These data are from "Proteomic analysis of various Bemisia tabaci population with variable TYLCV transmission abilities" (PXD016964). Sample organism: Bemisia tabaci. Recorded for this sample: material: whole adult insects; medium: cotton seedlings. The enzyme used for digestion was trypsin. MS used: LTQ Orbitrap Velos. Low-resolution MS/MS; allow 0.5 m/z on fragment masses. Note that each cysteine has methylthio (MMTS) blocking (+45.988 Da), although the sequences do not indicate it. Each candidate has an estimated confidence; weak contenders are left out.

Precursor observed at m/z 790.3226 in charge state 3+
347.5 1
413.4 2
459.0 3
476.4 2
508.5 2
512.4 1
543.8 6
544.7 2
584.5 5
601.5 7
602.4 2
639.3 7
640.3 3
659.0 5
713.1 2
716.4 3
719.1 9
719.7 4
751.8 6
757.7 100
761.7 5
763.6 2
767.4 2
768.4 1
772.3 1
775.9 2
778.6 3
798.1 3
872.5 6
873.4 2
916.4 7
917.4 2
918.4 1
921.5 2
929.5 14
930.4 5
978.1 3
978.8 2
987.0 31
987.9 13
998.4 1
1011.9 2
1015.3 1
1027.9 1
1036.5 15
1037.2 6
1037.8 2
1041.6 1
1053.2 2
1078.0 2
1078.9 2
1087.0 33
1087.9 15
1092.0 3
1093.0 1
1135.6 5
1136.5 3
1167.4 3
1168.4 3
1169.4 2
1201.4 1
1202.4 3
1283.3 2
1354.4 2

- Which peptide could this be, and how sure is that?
  VPTVDNCYDDDAVCKYEATR
How sure: confident, 99%
Could also be: nothing close

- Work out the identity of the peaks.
  543.8 (y9++); 601.5 (y10++); 639.3 (y5); 640.3 (y5 M+1); 659.0 (y11++); 716.4 (y12++); 757.7 (y19+++); 767.4 (y6); 798.1 (y13++); 872.5 (y14++); 916.4 (y7); 917.4 (y7 M+1); 929.5 (y15++); 987.0 (y16++); 1036.5 (y17++ or b9-NH3); 1087.0 (y18++); 1135.6 (y19++); 1283.3 (b11)

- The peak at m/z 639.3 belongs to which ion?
  m/z: 639.3 | Ion: y5 | Description: the last 5 residues (YEATR), charge 1+

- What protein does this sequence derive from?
  NADH dehydrogenase [ubiquinone] 1 beta subcomplex subunit 10 (BEMITA_LOCUS7303, A0A9P0ABR3), residues 51 to 70.